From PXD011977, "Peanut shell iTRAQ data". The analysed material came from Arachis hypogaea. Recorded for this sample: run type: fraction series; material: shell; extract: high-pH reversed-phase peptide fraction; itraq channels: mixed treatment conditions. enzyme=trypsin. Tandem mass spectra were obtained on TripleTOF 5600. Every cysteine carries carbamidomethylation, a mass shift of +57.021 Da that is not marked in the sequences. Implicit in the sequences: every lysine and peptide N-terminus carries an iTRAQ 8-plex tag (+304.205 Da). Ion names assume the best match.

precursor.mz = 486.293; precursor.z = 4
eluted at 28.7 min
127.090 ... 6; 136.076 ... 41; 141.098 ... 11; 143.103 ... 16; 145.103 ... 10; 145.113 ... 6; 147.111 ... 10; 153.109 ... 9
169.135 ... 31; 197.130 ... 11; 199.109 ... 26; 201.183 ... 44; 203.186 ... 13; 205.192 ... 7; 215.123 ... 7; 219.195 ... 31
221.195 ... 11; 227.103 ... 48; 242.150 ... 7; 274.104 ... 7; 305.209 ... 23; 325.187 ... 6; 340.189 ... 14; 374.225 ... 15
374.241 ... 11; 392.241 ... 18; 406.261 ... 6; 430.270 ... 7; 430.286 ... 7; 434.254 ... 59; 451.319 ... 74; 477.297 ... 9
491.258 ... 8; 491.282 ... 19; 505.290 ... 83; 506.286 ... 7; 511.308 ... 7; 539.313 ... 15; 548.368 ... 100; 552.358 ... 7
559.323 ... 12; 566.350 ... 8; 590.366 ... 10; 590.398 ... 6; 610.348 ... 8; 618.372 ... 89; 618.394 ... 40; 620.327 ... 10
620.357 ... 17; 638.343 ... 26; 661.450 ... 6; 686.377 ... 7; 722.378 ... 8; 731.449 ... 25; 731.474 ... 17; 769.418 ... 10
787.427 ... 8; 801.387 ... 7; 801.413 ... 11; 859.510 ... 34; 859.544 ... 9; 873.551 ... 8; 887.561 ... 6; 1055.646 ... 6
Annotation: int. PE-CO at 199.109; int. PE at 227.103; int. LQ at 242.150; intact tag at 305.209; int. QPV at 325.187; a1 at 406.261; b1 at 434.254; y1 at 451.319; a2 at 477.297; b2 at 505.290; y2 at 548.368; b3 at 618.372; y3 at 661.450; b4 at 731.449; b5 at 859.510; y5 at 887.561; b7 at 1055.646
Shortlist:
1. EALLQPVPELPK	99%
Mods: only the fixed ones
Formula: C76[13C]14H152N20[15N]2O24
Intensity explained: 49%
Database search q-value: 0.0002
Source protein: Alpha-1,4 glucan phosphorylase (Ahy_B10g105641, A0A444X8G9)
Organism: Arachis hypogaea